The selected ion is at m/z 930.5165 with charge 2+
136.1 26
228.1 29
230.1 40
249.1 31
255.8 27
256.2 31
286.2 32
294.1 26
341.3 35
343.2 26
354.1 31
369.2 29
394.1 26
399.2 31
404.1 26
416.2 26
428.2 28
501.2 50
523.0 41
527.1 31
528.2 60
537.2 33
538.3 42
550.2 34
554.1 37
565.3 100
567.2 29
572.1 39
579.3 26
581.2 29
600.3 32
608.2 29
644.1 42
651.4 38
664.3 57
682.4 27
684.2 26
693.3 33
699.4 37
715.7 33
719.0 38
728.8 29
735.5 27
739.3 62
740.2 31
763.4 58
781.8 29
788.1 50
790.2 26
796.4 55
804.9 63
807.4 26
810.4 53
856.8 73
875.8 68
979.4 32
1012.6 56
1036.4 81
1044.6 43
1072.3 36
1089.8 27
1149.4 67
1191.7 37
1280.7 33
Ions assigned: 294.1 [y2]; 565.3 [y5]; 664.3 [y6]; 763.4 [y7]; 1191.7 [y11]; 256.2 [b3]; 369.2 [b4]; 228.1 [a3]
Putative peptide: AALLATQNSQVVVSALM(+15.99)K - 0.90
Modified residues: oxidation on M17; Monoisotopic mass: 1859.0186 Da; Matched intensity: 15%

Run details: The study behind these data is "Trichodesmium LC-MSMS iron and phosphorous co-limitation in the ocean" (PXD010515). Source species: Trichodesmium erythraeum IMS101. Recorded for this sample: strain: IMS101. Cleaved with trypsin. Acquisition instrument: Orbitrap Fusion. Fragment masses are of low resolution, good to about 0.5 m/z.